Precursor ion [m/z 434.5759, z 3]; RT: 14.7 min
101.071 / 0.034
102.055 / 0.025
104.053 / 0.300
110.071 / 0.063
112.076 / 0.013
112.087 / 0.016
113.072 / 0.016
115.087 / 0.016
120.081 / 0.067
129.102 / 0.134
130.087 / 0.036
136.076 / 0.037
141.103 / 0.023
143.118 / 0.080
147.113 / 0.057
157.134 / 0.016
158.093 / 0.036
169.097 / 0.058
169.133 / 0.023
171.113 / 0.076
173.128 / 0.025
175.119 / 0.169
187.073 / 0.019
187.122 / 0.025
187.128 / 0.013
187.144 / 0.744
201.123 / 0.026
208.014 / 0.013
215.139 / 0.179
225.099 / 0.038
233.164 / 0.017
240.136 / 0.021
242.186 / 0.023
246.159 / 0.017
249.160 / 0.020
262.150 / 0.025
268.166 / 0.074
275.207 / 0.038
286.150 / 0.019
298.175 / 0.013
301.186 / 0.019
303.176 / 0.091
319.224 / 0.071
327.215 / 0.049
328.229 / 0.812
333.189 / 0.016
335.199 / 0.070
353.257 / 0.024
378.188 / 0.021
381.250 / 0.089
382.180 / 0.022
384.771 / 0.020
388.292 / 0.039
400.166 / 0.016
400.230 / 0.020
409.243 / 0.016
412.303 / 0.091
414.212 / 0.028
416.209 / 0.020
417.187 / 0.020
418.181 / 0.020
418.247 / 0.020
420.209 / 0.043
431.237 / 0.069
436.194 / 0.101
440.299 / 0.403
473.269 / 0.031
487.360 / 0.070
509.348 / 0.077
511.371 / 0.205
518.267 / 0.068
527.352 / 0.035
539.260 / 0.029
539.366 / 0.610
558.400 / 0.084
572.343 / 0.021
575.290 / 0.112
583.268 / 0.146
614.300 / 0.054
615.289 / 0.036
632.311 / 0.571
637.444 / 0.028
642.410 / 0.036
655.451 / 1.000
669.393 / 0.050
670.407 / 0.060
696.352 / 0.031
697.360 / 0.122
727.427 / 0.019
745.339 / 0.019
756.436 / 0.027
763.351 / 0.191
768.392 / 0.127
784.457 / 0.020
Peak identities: b5+ = 539.366; y7+ = 632.311; b4+ = 440.299; immonium M = 104.053; a5+ = 511.371; y8+ = 763.351; y1+ = 175.119; y6+ = 575.290; y3+ = 303.176; a4+ = 412.303; y4+ = 431.237; y5+ = 518.267; b2-NH3++ = 120.081; b6+ = 670.407; y7-H2O+ = 614.300; b3+ = 327.215; a6+ = 642.410; y7-NH3+ = 615.289; y1-NH3+ = 158.093; immonium Q = 101.071; y4-NH3+ = 414.212; y8++ = 382.180; b8+ = 784.457; y8-H2O+ = 745.339; b7+ = 727.427; y3-NH3+ = 286.150; y2+ = 246.159; immonium R-NH3 = 112.087
Putative IDs: {"RVALVMGGSQGAR": "99%"}
Molecular formula: C53H96N20O16S
Calculated mass: 1300.7034 Da
Precursor neutral mass: 1300.706 Da

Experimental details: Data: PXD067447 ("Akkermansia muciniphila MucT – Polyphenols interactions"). The material is from Akkermansia muciniphila ATCC BAA-835. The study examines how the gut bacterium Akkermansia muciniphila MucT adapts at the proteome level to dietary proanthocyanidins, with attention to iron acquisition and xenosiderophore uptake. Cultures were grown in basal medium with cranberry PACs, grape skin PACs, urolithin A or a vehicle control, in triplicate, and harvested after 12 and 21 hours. The sample: strain: MucT (ATCC BAA-835); material: cells; medium: basal medium; treatment: vehicle control; time: 12 h. Cleaved with trypsin. Acquisition details: instrument Orbitrap Exploris 480, fragmentation HCD.